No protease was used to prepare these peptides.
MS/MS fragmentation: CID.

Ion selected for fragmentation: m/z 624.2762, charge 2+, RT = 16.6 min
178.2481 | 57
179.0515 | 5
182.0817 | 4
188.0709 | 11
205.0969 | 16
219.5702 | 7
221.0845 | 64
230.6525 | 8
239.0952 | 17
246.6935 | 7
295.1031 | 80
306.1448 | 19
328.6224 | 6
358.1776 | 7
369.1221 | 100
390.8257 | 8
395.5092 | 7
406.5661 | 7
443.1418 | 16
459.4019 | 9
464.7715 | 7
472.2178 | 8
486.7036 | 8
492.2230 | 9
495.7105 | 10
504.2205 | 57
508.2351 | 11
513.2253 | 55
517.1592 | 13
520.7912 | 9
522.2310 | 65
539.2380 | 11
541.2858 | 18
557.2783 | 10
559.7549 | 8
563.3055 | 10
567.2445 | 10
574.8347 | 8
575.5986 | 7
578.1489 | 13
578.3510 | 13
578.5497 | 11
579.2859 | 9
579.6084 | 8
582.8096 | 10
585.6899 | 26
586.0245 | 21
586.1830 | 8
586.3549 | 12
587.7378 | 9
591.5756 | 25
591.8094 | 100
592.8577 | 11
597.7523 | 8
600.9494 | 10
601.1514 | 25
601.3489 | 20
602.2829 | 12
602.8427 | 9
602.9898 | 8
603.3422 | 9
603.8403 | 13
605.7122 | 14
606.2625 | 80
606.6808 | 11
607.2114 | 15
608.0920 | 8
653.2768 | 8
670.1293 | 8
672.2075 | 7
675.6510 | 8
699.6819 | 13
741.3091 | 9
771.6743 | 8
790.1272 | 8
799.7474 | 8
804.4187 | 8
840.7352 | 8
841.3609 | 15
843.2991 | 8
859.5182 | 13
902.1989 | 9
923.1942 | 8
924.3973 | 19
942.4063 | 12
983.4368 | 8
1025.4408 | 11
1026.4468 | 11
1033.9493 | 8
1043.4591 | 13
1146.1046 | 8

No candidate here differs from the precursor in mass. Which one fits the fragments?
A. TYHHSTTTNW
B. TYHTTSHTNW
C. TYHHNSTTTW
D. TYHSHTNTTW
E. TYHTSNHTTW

Best fit: C

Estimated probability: 0.99
Fragment annotation: 522.2310 [b9++], 513.2253 [b9-H2O++], 924.3973 [b8-H2O], 306.1448 [y2], 205.0969 [y1], 841.3609 [b7], 1043.4591 [b9], 942.4063 [b8], 508.2351 [y4], 1026.4468 [b9-NH3], 539.2380 [b4], 1025.4408 [b9-H2O], 492.2230 [y8++], 653.2768 [b5], 983.4368 [y8]